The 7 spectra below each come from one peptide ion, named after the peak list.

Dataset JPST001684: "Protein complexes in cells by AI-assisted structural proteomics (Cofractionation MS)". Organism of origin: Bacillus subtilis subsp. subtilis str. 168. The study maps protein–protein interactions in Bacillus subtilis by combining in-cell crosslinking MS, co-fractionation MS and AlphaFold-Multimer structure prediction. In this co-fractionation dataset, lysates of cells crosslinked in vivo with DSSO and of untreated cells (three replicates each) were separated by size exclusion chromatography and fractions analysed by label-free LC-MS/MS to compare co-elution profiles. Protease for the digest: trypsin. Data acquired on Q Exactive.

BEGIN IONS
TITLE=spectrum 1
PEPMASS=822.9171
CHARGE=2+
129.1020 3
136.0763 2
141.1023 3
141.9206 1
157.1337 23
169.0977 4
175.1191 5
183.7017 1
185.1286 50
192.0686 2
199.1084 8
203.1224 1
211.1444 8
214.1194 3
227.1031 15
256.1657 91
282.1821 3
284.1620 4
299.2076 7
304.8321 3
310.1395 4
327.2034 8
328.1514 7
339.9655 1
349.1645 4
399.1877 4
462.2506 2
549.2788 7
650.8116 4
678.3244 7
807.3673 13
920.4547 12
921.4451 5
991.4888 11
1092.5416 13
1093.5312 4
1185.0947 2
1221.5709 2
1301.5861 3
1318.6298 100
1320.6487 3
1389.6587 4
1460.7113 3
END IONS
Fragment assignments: 175.1191 y1 +R; 349.1645 y2 +C[+71.0371]; 462.2506 y3 +L; 549.2788 y4 +S; 678.3244 y5 +E; 807.3673 y6 +E; 920.4547 y7 +L; 991.4888 y8 +A; 1092.5416 y9 +T; 1221.5709 y10 +E; 1318.6298 y11 +P; 1389.6587 y12 +A; 1460.7113 y13 +A; 185.1286 b2 +AL; 256.1657 b3 +A; 327.2034 b4 +A; 650.8116 y11-18^2; 157.1337 a2; 299.2076 a4; 141.1023 internal-AP-28; 169.0977 internal-AP; 199.1084 internal-PE-28; 227.1031 internal-PE; 310.1395 internal-PET-18; 328.1514 internal-PET; 399.1877 internal-APET
Ranked matches:
* ALAAPETALEESLC[+71.0371]R	good, 90%

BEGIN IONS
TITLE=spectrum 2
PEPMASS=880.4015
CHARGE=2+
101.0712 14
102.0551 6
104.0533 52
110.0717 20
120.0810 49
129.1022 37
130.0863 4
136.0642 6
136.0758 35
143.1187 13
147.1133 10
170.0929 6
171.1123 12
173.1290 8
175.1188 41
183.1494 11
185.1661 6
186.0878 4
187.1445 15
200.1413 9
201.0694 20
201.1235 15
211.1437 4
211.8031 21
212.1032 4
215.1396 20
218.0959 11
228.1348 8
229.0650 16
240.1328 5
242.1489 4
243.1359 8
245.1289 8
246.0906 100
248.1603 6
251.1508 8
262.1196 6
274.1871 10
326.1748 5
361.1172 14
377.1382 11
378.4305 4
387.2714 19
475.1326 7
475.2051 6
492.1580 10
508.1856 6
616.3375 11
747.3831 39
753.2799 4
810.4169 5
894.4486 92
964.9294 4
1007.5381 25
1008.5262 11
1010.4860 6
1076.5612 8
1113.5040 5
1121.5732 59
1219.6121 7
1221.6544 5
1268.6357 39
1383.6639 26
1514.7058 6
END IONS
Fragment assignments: 175.1188 y1 +R; 274.1871 y2 +V; 387.2714 y3 +I; 616.3375 y5 +ND; 747.3831 y6 +M; 894.4486 y7 +F; 1007.5381 y8 +L; 1121.5732 y9 +N; 1268.6357 y10 +F; 1383.6639 y11 +D; 1514.7058 y12 +M; 246.0906 b2 +MN; 377.1382 b3 +M; 492.1580 b4 +D; 753.2799 b6 +FN; 229.0650 b2-17; 475.1326 b4-17; 218.0959 a2; 200.1413 internal-NL-28; 228.1348 internal-NL; 262.1196 internal-FN; 361.1172 internal-NMD; 508.1856 internal-NMDF; 104.0533 imm M; 120.0810 imm F
Ranked matches:
* MNMDFNLFMNDIVR	firm, 99%
Mods: none
Formula: C76H118N20O22S3

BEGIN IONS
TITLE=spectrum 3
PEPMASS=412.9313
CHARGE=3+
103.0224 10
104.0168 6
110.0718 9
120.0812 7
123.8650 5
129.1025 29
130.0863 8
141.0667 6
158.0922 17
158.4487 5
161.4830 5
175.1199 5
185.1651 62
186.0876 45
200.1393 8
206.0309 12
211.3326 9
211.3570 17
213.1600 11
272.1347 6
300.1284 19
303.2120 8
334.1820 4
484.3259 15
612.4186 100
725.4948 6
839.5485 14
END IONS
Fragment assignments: 303.2120 y2 +RK; 612.4186 y5 +PIV; 725.4948 y6 +L; 839.5485 y7 +N; 213.1600 b2 +IV; 129.1025 y1-18; 130.0863 y1-17; 185.1651 a2; 158.0922 internal-NA-28; 186.0876 internal-NA; 300.1284 internal-NAN
Ranked matches:
* IVNANLPIVRK	firm, 99%
Mods: none
Formula: C56H101N17O14

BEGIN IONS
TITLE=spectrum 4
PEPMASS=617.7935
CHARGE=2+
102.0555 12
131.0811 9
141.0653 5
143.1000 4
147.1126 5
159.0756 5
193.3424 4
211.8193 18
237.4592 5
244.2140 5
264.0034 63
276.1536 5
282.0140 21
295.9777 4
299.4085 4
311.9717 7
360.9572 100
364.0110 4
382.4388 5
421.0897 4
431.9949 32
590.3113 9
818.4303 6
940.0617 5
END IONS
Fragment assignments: 147.1126 y1 +K; 276.1536 y2 +E; 590.3113 y6; 159.0756 b2 +AS; 141.0653 b2-18; 131.0811 a2; 102.0555 imm E
Ranked matches:
* ASEEDLAAATEK	good, 90%
Mods: none
Formula: C50H83N13O23

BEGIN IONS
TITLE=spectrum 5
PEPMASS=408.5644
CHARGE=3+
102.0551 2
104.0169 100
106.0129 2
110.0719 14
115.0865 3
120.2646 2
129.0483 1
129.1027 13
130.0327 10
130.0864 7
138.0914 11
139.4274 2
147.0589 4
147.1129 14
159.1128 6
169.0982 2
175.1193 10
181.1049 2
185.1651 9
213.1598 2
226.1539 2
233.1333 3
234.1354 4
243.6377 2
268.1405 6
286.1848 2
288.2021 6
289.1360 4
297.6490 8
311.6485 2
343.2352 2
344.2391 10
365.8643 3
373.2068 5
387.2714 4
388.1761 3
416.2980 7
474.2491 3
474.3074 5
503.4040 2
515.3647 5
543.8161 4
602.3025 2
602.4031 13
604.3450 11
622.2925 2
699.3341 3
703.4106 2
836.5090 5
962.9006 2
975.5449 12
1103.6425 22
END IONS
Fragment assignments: 147.1129 y1 +K; 416.2980 y3 +IR; 515.3647 y4 +V; 602.4031 y5 +S; 836.5090 y7 +PH; 388.1761 b3 +C[+71.0371]GR; 622.2925 b5 +PH; 311.6485 b5^2; 129.1027 y1-18; 130.0864 y1-17; 286.1848 y2-17; 147.0589 a1; 110.0719 imm H
Ranked matches:
* C[+71.0371]GRPHSVIRK	good, 90%

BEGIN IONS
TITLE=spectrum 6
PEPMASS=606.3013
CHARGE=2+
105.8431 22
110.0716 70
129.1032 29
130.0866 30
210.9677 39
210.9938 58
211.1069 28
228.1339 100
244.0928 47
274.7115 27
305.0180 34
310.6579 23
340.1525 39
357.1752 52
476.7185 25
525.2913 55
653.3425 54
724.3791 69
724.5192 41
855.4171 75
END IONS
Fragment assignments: 525.2913 y5; 653.3425 y7 +GA; 724.3791 y8 +A; 855.4171 y9 +M; 228.1339 b2 +LN; 357.1752 b3 +E; 211.1069 b2-17; 340.1525 b3-17; 244.0928 internal-NE; 110.0716 imm H
Ranked matches:
* LNEMAGAHGVGR	good, 90%
Mods: none
Formula: C49H82N18O16S

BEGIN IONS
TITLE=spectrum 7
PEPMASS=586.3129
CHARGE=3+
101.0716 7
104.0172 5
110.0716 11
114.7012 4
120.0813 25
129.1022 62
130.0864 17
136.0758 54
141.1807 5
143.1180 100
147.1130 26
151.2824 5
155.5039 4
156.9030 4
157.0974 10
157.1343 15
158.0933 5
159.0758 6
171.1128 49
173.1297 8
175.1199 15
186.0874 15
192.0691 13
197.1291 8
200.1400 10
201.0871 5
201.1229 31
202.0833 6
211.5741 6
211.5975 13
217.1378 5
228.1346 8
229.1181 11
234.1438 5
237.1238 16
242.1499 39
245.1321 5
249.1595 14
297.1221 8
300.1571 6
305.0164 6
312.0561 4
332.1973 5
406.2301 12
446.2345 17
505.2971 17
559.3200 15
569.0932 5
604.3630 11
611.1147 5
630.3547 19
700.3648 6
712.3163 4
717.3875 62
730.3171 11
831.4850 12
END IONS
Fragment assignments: 147.1130 y1 +K; 332.1973 y3 +GQ; 446.2345 y4 +N; 559.3200 y5 +L; 630.3547 y6 +A; 717.3875 y7 +S; 171.1128 b2 +GL; 242.1499 b3 +A; 129.1022 y1-18; 130.0864 y1-17; 700.3648 y7-17; 143.1180 a2; 158.0933 internal-AN-28; 159.0758 internal-AS; 173.1297 internal-IS-28; 186.0874 internal-AN; 200.1400 internal-NI-28; 201.0871 internal-EA; 201.1229 internal-IS; 202.0833 internal-SN; 228.1346 internal-NI; 229.1181 internal-VE; 300.1571 internal-AVE; 101.0716 imm Q
Ranked matches:
* GLAVEANASNISALNGQK	good, 90%
Mods: none
Formula: C73H125N23O27